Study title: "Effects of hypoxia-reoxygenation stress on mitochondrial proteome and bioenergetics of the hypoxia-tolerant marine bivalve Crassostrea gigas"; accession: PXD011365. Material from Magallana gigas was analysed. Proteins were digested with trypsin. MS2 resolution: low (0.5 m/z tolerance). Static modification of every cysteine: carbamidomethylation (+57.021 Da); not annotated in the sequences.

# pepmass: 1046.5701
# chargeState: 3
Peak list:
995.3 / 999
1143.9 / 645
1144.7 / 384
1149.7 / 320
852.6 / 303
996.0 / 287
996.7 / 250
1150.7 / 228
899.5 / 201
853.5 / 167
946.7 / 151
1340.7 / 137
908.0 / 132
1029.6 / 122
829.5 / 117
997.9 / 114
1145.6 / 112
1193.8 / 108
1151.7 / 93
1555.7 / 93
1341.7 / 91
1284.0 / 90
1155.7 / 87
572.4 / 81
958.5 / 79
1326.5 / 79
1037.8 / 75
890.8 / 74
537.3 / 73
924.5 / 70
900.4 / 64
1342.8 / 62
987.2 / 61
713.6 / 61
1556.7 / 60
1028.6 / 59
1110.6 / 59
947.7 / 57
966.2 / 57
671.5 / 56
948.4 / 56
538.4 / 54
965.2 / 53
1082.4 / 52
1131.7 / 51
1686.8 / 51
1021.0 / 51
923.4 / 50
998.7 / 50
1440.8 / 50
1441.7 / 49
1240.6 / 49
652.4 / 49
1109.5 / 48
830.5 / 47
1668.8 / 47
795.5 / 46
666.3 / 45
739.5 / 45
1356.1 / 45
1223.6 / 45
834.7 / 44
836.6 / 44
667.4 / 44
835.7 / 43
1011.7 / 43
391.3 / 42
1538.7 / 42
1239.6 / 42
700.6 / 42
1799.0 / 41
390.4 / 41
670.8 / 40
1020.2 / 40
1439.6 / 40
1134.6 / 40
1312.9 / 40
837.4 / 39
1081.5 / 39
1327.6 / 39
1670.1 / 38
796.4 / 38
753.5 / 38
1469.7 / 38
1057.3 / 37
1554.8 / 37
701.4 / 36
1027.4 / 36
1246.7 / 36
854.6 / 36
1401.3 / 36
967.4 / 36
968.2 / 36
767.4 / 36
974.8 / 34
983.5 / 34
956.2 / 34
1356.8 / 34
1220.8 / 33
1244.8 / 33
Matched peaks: y6 at 572.4; y8 at 829.5; y9 at 958.5; y13 at 1340.7; y14 at 1469.7; y18 2+ at 946.7; y19 2+ at 995.3; y22 2+ at 1143.9; b7 at 753.5; b8 at 852.6; b11 at 1149.7; b12 at 1246.7; b17 2+ at 899.5; b19 2+ at 997.9; b24 2+ at 1284.0; b11-H2O at 1131.7; y8 13C at 830.5; b8 13C at 853.5; b11 13C at 1150.7; y13 13C at 1341.7
Suggested sequence: ISKVPEVVPVTPPPVEEPVVSEEQPATGVK, 0.90
PTMs: none; Formula: C142H233N33O46; Calculated monoisotopic mass: 3136.6907 Da; Error: -0.7 ppm; Share of listed intensity explained: 44%; Backbone bonds with an ion: 10 of 29; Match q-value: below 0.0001; Neutral mass: 3136.688 Da